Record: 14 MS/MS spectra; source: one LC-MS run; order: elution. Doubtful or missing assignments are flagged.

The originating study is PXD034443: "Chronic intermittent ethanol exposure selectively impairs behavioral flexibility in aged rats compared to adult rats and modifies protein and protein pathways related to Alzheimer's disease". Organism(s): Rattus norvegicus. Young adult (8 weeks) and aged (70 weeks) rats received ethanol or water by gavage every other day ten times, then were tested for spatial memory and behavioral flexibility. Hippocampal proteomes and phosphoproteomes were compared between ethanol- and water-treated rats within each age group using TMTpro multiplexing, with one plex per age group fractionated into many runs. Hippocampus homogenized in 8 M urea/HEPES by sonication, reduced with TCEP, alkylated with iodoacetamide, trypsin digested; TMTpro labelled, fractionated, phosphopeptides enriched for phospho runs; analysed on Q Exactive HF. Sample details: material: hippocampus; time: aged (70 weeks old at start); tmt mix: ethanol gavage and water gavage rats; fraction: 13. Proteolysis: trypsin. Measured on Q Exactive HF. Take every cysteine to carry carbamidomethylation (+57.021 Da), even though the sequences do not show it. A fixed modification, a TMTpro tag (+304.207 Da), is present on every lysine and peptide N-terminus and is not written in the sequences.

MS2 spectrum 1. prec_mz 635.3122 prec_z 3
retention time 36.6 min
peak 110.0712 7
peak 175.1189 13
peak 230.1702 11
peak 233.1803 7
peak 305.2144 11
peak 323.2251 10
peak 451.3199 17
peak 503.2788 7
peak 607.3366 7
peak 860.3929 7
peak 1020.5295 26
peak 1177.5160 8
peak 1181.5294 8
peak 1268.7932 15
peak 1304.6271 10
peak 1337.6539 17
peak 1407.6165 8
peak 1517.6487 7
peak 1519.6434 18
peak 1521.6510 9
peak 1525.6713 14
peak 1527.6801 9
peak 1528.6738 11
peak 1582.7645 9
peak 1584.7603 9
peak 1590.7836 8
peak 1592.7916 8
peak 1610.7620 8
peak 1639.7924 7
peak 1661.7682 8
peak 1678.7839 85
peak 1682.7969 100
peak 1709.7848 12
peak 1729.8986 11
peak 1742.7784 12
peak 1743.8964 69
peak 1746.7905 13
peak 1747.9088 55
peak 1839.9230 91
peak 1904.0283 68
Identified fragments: nothing assigned
Sequences that fit: no confident match

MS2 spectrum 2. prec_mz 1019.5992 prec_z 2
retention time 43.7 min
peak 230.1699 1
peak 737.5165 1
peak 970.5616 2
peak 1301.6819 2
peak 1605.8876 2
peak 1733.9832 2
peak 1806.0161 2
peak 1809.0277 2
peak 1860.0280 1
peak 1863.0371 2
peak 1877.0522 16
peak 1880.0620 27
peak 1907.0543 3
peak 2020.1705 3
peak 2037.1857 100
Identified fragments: y10 = 1301.6819, b1 +K = 737.5165
Sequences that fit: {"KAMEAVAAQGK and a sodium ion in place of a proton (+21.982 Da), position not fixed by the fragments": "40%"}

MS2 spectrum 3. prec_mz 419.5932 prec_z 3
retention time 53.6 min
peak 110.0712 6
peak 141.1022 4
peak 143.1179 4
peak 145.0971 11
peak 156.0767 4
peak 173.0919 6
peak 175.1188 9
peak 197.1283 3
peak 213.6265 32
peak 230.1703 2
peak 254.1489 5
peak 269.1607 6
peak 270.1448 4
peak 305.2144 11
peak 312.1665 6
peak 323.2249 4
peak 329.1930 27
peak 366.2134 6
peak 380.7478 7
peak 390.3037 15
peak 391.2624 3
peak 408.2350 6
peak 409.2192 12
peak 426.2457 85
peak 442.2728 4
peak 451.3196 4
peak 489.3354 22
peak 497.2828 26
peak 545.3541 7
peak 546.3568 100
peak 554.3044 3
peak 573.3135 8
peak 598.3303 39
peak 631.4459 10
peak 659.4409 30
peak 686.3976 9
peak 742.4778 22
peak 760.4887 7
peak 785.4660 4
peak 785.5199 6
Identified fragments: y1 +R = 175.1188, y3 +PG = 329.1930, y4 +P = 426.2457, y4²⁺ = 213.6265, y5 +A = 497.2828, y6 +T = 598.3303, b2 +IA = 489.3354, b3 +G = 546.3568, b4 +I = 659.4409, b5 +T = 760.4887, y3-NH3 = 312.1665, y4-H2O = 408.2350, y4-NH3 = 409.2192, b5-H2O = 742.4778, a1 = 390.3037, a4 = 631.4459, int. TA-CO = 145.0971, int. TA = 173.0919, int. TAP = 270.1448, tag ion = 305.2144
Sequences that fit: {"IAGITAPPGR": "99%"}
Modified residues: only the fixed ones | Peptide ends: one end was not made by the enzyme | Order taken from the database: I1-A2, P8-G9

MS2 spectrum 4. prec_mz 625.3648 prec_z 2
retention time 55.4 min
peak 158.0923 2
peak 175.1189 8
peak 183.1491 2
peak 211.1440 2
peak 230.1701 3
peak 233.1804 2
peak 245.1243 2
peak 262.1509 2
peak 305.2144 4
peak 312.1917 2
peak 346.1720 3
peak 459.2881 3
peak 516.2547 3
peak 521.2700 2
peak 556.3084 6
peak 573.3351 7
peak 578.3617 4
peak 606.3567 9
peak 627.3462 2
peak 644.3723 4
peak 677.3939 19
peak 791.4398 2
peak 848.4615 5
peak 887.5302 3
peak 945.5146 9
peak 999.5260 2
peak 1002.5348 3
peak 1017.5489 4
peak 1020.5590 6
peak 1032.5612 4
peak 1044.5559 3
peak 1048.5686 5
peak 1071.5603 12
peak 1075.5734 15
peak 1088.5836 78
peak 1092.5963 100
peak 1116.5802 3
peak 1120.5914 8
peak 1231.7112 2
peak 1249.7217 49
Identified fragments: y1 +R = 175.1189, y2 +S = 262.1509, y5 +PLT = 573.3351, y6 +A = 644.3723, y7 +F = 791.4398, y8 +G = 848.4615, b2 +PG = 459.2881, b3 +F = 606.3567, b4 +A = 677.3939, b6 +PL = 887.5302, y1-NH3 = 158.0923, y2-NH3 = 245.1243, y3-NH3 = 346.1720, y5-NH3 = 556.3084, y6-NH3 = 627.3462, a3 = 578.3617, precursor = 1249.7217, tag ion = 305.2144
Sequences that fit: {"PGFAPLTSR": "99%"}
Modified residues: only the fixed ones | Peptide ends: one end was not made by the enzyme | Order taken from the database: P5-L6

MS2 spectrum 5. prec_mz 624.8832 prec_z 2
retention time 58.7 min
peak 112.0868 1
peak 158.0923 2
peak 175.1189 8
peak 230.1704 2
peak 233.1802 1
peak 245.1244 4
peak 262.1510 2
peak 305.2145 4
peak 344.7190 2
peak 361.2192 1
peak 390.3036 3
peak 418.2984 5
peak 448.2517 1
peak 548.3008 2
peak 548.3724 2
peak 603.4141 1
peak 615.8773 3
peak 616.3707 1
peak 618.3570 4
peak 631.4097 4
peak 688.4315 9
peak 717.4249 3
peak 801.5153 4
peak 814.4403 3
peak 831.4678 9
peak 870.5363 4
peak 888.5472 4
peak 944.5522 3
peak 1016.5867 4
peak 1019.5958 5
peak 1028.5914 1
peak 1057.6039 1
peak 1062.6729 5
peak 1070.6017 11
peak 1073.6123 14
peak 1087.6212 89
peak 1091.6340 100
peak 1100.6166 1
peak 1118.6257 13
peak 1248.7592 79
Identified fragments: y1 +R = 175.1189, y2 +S = 262.1510, y3 +V = 361.2192, y4 +S = 448.2517, y6 +GL = 618.3570, y7 +V = 717.4249, y8 +N = 831.4678, b1 +I = 418.2984, b3 +NV = 631.4097, b4 +G = 688.4315, b5 +L = 801.5153, b6 +S = 888.5472, y1-NH3 = 158.0923, y2-NH3 = 245.1244, y8-NH3 = 814.4403, b6-H2O = 870.5363, a1 = 390.3036, a3 = 603.4141, precursor-H2O²⁺ = 615.8773, precursor-NH3²⁺ = 616.3707, precursor = 1248.7592, Imm-R-NH3 = 112.0868, tag ion = 305.2145
Sequences that fit: {"INVGLSVSR": "99%"}
Modified residues: only the fixed ones | Peptide ends: one end was not made by the enzyme | Order taken from the database: none

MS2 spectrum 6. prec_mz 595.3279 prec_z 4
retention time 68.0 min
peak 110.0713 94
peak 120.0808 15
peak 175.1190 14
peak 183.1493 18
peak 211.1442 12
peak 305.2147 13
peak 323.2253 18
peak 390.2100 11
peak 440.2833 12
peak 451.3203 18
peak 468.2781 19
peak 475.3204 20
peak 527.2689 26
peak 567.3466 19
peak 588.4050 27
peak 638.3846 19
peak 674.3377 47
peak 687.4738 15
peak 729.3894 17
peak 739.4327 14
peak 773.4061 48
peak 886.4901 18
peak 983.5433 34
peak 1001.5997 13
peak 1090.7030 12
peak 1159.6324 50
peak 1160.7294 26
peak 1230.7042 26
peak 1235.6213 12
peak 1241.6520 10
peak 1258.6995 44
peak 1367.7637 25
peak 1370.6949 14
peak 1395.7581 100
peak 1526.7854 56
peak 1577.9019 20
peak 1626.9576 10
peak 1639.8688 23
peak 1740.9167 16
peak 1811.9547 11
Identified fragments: y1 +R = 175.1190, y3 +TN = 390.2100, y4 +H = 527.2689, y5 +F = 674.3377, y6 +V = 773.4061, y7 +L = 886.4901, y8 +P = 983.5433, y11 +E[Cation:Na]VH = 1370.6949, y13 +GV = 1526.7854, y14 +L = 1639.8688, y15 +T = 1740.9167, y16 +A = 1811.9547, b1 +Y = 468.2781, b2 +V = 567.3466, b3 +A = 638.3846, b4 +T = 739.4327, b8 = 1159.6324, b9 +V = 1258.6995, b10 +H = 1395.7581, a1 = 440.2833, a9 = 1230.7042, a10 = 1367.7637, int. PL-CO = 183.1493, int. PL = 211.1442, Imm-H = 110.0713, Imm-F = 120.0808, tag ion = 305.2147
Sequences that fit: {"YVATLGVEVHPLVFHTNR with a sodium ion in place of a proton (+21.982 Da) (unlocalised)": "90%"}

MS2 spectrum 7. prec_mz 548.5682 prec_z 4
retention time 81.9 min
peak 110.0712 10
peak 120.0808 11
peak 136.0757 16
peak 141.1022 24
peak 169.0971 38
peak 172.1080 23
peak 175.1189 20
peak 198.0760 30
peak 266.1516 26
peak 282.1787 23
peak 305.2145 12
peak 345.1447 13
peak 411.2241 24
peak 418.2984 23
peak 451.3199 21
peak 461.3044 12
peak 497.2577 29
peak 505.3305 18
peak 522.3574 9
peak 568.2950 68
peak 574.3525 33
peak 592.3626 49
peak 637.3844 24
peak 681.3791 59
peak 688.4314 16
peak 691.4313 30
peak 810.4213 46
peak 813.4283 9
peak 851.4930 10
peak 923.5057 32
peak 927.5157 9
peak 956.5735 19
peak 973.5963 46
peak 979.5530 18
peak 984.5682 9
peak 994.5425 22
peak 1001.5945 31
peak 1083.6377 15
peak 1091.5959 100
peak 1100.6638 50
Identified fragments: y1 +R = 175.1189, y4 +NAH = 497.2577, y5 +A = 568.2950, y6 +I = 681.3791, y7 +E = 810.4213, y8 +L = 923.5057, y9 +A = 994.5425, y10 +P = 1091.5959, b1 +I = 418.2984, b2 +S = 505.3305, b3 +S = 592.3626, b4 +V = 691.4313, b7 +QS[Dehydrated]I = 1001.5945, b8 +V = 1100.6638, b3-H2O = 574.3525, b7-NH3 = 984.5682, b8-NH3 = 1083.6377, a7 = 973.5963, int. PA-CO = 141.1022, int. PA = 169.0971, int. S[Dehydrated]IV = 282.1787, int. PALE = 411.2241, Imm-H = 110.0712, tag ion = 305.2145
Sequences that fit: {"ISSVQS[Dehydrated]IVPALEIANAHR": "85%"}
Modified residues: dehydration on S6 | Order taken from the database: Q5-I7, N15-H17

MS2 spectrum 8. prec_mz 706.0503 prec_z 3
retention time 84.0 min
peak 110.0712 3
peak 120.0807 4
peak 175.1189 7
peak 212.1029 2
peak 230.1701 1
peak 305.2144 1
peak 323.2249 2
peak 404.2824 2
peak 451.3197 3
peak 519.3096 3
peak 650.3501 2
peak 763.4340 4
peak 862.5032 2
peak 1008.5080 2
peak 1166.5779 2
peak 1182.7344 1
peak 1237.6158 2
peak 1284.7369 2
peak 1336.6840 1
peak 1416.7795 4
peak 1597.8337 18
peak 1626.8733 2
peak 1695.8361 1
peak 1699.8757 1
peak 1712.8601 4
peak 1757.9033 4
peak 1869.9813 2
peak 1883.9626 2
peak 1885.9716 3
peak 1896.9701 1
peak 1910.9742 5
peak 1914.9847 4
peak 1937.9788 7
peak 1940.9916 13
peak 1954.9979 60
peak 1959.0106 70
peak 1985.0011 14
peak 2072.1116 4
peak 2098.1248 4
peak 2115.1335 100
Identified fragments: nothing assigned
Sequences that fit: none found

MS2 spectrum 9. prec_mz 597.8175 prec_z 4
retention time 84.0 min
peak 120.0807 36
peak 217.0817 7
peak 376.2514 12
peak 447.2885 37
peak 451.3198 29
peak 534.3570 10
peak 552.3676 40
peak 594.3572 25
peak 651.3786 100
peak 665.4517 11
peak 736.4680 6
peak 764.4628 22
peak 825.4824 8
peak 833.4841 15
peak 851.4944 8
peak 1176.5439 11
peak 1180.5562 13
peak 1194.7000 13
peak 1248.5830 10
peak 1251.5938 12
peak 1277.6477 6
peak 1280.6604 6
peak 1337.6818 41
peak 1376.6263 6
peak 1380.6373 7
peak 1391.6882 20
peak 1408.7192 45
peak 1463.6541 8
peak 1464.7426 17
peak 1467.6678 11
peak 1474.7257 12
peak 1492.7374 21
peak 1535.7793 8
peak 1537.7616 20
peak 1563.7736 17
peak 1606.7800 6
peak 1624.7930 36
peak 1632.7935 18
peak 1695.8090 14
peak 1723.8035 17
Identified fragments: nothing assigned
Sequences that fit: unidentified

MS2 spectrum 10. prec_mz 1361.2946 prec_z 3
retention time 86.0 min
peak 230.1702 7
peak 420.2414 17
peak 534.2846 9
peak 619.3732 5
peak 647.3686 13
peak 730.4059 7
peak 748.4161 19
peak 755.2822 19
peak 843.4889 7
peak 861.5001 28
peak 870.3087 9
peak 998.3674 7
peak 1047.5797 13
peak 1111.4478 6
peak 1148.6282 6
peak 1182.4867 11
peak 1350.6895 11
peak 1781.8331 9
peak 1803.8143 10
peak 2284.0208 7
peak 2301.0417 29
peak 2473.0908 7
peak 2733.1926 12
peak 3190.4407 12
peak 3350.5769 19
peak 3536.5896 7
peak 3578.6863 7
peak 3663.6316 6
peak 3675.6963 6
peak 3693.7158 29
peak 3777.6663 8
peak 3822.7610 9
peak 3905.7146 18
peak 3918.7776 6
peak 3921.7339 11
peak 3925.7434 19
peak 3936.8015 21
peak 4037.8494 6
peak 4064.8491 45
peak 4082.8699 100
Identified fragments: y6 = 755.2822, y7 +D = 870.3087, y8 +Q = 998.3674, y9 +L = 1111.4478, y10 +A = 1182.4867, y17 = 2301.0417, y19 +GD = 2473.0908, b1 +D = 420.2414, b2 +N = 534.2846, b3 +L = 647.3686, b4 +T = 748.4161, b5 +L = 861.5001, b6 +W = 1047.5797, b7 +T = 1148.6282, b9 +SD = 1350.6895, b13 = 1781.8331, y17-NH3 = 2284.0208, b4-H2O = 730.4059, b5-H2O = 843.4889, b29-NH3 = 3918.7776, a3 = 619.3732
Sequences that fit: {"DNLTLWTSDMQGDGEEQNKEALQDVEDENQ with a sodium ion in place of a proton (+21.982 Da); the site is not settled": "90%"}

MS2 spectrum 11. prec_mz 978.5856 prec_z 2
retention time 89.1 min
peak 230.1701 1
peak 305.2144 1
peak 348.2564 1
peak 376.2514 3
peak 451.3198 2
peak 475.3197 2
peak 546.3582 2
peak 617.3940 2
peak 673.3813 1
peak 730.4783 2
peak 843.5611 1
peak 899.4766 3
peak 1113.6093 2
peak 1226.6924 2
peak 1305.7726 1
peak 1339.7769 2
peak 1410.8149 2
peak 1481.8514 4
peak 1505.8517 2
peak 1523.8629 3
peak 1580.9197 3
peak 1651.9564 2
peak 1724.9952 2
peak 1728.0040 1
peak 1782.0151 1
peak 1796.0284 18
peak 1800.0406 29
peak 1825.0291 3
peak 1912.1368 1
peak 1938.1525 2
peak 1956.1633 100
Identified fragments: y1 +K = 451.3198, y5 = 899.4766, y7 +TI = 1113.6093, y8 +L = 1226.6924, y9 +L = 1339.7769, y10 +A = 1410.8149, y11 +A = 1481.8514, y12 +V = 1580.9197, b1 +A = 376.2514, b2 +V = 475.3197, b3 +A = 546.3582, b4 +A = 617.3940, b5 +L = 730.4783, b6 +L = 843.5611, b10 = 1305.7726, b12 +AE = 1505.8517, a1 = 348.2564, precursor = 1956.1633, tag ion = 305.2144
Sequences that fit: {"AVAALLTIPEAEK with a sodium ion in place of a proton (+21.982 Da); the site is not settled": "90%"}

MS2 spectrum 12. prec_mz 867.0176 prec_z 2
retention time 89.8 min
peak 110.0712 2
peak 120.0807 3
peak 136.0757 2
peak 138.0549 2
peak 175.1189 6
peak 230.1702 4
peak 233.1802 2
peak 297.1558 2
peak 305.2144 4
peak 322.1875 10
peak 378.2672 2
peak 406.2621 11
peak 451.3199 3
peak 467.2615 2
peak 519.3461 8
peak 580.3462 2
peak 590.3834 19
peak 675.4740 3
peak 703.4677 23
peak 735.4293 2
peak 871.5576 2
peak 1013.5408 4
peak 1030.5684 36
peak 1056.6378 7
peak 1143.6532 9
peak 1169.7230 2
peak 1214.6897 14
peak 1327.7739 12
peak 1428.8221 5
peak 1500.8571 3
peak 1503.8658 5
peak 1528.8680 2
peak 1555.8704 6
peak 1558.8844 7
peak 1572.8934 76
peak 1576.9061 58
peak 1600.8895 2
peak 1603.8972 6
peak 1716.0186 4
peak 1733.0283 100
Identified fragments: y1 +R = 175.1189, y2 +F = 322.1875, y8²⁺ = 467.2615, y9 +P = 1030.5684, y10 +L = 1143.6532, y11 +A = 1214.6897, y12 +I = 1327.7739, b1 +T = 406.2621, b2 +I = 519.3461, b3 +A = 590.3834, b4 +L = 703.4677, b6 +PA = 871.5576, b8 +QG = 1056.6378, b9 +L = 1169.7230, y9-NH3 = 1013.5408, a1 = 378.2672, a4 = 675.4740, precursor = 1733.0283, int. PAQ = 297.1558, int. PAQGLI = 580.3462, Imm-F = 120.0807, tag ion = 305.2144
Sequences that fit: {"TIALPAQGLIEFR": "99%"}
Modified residues: only the fixed ones | Peptide ends: one end was not made by the enzyme | Order taken from the database: Q7-G8, I10-E11

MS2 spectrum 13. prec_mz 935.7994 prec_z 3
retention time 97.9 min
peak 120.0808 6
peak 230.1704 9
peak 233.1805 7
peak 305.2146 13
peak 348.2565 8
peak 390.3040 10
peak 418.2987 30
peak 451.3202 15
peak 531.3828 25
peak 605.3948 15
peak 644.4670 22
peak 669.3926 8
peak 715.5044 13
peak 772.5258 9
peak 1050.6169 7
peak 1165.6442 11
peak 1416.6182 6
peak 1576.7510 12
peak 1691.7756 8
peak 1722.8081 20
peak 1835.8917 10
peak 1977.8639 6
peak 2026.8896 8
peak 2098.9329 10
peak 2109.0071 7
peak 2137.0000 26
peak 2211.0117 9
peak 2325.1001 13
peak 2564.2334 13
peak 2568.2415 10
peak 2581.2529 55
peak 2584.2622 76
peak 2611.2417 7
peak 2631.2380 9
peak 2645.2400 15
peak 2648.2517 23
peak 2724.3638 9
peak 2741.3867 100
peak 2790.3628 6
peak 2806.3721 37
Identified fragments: y1 +K = 451.3202, y3 +AM[Oxidation] = 669.3926, b1 +L = 418.2987, b2 +L = 531.3828, b3 +L = 644.4670, b4 +A = 715.5044, b5 +G = 772.5258, b7 +YD = 1050.6169, b12 = 1722.8081, b13 +I = 1835.8917, b15 +WD = 2137.0000, y3-CH4SO = 605.3948, y11-CH4SO = 1691.7756, y14-CH4SO = 2026.8896, y16-CH4SO = 2211.0117, a1 = 390.3040, a15 = 2109.0071, Imm-F = 120.0808, tag ion = 305.2146
Sequences that fit: {"LLLAGYDDFNCNIWDAM[Oxidation]K and a sodium ion in place of a proton (+21.982 Da), position not fixed by the fragments": "90%"}

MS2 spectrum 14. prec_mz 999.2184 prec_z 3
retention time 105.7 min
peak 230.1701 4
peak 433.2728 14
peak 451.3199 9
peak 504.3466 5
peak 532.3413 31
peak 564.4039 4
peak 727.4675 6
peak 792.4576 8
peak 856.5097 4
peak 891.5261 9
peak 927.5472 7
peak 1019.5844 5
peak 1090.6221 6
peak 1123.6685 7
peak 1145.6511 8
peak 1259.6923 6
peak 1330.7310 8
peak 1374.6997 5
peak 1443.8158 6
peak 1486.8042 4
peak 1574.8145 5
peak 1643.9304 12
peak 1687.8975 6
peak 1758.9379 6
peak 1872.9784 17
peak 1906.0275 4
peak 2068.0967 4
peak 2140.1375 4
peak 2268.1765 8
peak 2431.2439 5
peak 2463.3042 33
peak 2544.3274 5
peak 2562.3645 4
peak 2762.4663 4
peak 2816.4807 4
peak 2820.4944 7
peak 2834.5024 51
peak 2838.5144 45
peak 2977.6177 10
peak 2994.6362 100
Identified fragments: y1 +K = 451.3199, y2 +L = 564.4039, y3 +Y = 727.4675, y4 +E = 856.5097, y5 +A = 927.5472, y7 +PV = 1123.6685, y14 = 1906.0275, b2 +GA = 433.2728, b3 +V = 532.3413, b5 +PY = 792.4576, b6 +V = 891.5261, b7 +Q = 1019.5844, b8 +A = 1090.6221, b10 +FD[Cation:Na] = 1374.6997, b12 +SL = 1574.8145, b13 +L = 1687.8975, b14 +A = 1758.9379, b15 +N = 1872.9784, b18 +PVA = 2140.1375, a3 = 504.3466
Sequences that fit: {"GAVPYVQAFDSLLANPVAEYLK with a sodium ion in place of a proton (+21.982 Da) (unlocalised)": "90%"}